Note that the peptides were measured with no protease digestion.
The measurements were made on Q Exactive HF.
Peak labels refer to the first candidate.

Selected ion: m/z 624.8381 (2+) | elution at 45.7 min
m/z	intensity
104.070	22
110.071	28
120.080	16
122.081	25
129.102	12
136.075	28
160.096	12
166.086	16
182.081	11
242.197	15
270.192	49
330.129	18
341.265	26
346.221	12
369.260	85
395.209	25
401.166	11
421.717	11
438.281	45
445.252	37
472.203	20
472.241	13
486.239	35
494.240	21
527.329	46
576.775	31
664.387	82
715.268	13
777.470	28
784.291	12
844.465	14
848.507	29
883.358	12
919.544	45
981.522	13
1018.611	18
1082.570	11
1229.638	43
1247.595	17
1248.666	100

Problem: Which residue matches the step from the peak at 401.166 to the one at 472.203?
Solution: The observed gap, 71.037, agrees with the residue mass of alanine (A), 71.037.

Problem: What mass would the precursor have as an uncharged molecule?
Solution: With 1.00728 as the proton mass, (m/z − 1.00728) × 2 = 1247.662 Da.

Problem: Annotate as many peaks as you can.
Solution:
* 527.329 = y5
* 664.387 = y6 +H
* 777.470 = y7 +L
* 848.507 = y8 +A
* 919.544 = y9 +A
* 1018.611 = y10 +V
* 330.129 = b3 +DDV
* 401.166 = b4 +A
* 472.203 = b5 +A
* 1248.666 = precursor
* 110.071 = immonium H

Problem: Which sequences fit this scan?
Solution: DDVAALHGPVVR, almost certain

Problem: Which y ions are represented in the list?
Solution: y5, y6, y7, y8, y9 and y10.

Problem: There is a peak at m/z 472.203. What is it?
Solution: At m/z 472.203 the ion is b5, which denotes the first 5 residues (DDVAA), charge 1+.

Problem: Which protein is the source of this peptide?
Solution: L-amino-acid oxidase (IL4I1, Q96RQ9, Homo sapiens), residues 421 to 432.

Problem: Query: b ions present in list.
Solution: b3, b4 and b5.